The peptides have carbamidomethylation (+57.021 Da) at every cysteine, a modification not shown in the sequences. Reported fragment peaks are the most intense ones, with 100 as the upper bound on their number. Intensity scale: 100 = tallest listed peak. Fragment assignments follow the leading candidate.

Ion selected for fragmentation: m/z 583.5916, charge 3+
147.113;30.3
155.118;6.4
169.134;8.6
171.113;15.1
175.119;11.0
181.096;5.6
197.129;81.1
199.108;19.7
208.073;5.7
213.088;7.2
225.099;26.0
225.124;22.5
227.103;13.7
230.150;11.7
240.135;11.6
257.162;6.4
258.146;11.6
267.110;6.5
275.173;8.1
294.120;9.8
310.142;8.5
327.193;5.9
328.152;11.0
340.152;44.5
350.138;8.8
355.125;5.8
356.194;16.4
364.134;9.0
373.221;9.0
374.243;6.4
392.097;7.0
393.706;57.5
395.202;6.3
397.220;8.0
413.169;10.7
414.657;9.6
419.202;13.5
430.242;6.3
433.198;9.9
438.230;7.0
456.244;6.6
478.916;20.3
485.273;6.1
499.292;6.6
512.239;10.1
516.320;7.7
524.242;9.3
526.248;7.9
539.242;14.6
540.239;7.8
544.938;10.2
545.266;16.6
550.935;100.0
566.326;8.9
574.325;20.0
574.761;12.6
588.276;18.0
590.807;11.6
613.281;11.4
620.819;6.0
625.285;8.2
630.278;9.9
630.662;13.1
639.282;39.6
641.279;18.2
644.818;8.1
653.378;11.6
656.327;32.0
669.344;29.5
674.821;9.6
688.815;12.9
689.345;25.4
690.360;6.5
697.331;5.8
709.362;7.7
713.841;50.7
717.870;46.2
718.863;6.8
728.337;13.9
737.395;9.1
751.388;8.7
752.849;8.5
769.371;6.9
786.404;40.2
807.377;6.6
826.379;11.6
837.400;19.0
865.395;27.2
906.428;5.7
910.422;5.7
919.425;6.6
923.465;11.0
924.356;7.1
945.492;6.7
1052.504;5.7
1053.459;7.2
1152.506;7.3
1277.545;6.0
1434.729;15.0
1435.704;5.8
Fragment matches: 147.113: y1+ | 275.173: y2+ | 374.243: y3+ | 574.325: y5+ | 689.345: y6+ | 786.404: y7+ | 393.706: y7++ | 923.465: y8+ | 1052.504: y9+ | 590.807: y10++ | 656.327: y11++ | 713.841: y12++ | 257.162: y2-H2O+ | 258.146: y2-NH3+ | 485.273: y4-H2O+ | 769.371: y7-NH3+ | 906.428: y8-NH3+ | 225.124: b2-H3PO4+ | 340.152: b3-H3PO4+ | 728.337: b6-H3PO4+ | 865.395: b7-H3PO4+ | 433.198: b7-H3PO4++ | 539.242: b9-H3PO4++ | 574.761: b10-H3PO4++ | 1277.545: b11-H3PO4+ | 639.282: b11-H3PO4++ | 688.815: b12-H3PO4++ | 752.849: b13-H3PO4++ | 550.935: prec-H3PO4+++ | 213.088: PD internal | 267.110: EH internal | 413.169: PDAE internal | 512.239: PDAEV internal | 526.248: MKEH internal
Best candidate: [Acetyl]-S[Phospho]LDMKEHPDAEVQK
Confidence: 99%
Mods: acetylation on the N-terminus and phosphorylation on S1
Molecular formula: C70H114N19O29PS
Bonds covered: 11 of 13
Protein: Thiopurine S-methyltransferase (Tpmt, O55060)
Residues: 2-15
Observed mass: 1747.753 Da
Residues the ladder does not order: S1-L2, A10-E11

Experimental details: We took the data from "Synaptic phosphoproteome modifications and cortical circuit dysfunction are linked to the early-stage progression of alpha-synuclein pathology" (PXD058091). The sample derives from Mus musculus. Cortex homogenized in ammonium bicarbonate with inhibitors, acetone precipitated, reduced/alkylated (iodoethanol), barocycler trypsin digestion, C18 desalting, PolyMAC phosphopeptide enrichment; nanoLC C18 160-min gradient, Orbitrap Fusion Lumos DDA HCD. The sample: strain: C57; material: sensorimotor cortex homogenate; treatment: monomeric alpha-synuclein (control); time: 3 months post-injection; extract: phosphopeptide enrichment (PolyMAC). Digestion: trypsin. For these measurements the instrument was Orbitrap Fusion Lumos and fragmentation was done by HCD.